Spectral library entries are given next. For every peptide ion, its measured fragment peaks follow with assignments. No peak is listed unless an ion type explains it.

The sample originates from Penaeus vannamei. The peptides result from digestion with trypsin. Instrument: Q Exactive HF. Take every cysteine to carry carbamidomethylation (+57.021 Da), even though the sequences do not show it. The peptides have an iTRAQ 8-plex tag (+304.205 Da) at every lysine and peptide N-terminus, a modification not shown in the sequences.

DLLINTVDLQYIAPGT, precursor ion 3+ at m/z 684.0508
1. 274.139 <999> = y_3
2. 646.404 <725> = b_3
3. 256.128 <463> = y_3-H2O
4. 759.488 <423> = b_4
5. 533.319 <354> = b_2
6. 136.075 <343> = imm. Y
7. 155.081 <333> = internal PG
8. 1188.674 <232> = b_8
9. 420.237 <231> = b_1
10. 873.531 <168> = b_5
11. 159.076 <146> = y_2-H2O
12. 201.123 <132> = internal TV
13. 345.176 <123> = y_4
14. 229.118 <116> = internal DL
15. 242.149 <115> = internal LQ
16. 357.175 <112> = internal DLQ
17. 198.087 <102> = internal NT-H2O
18. 956.566 <100> = b_6-H2O
19. 216.097 <95> = internal NT
20. 101.071 <93> = imm. Q
21. 430.189 <78> = internal NTVD
22. 277.153 <74> = internal YI
23. 974.570 <74> = b_6
24. 249.159 <74> = internal YI-CO
25. 405.212 <68> = internal LQY
26. 520.239 <67> = internal DLQY
27. 228.134 <64> = internal IN
28. 316.150 <61> = internal TVD
29. 127.087 <61> = internal PG-CO
30. 169.097 <60> = internal AP
31. 618.410 <59> = a_3
32. 292.129 <55> = internal QY
33. 505.322 <52> = a_2
Confidence: 0.99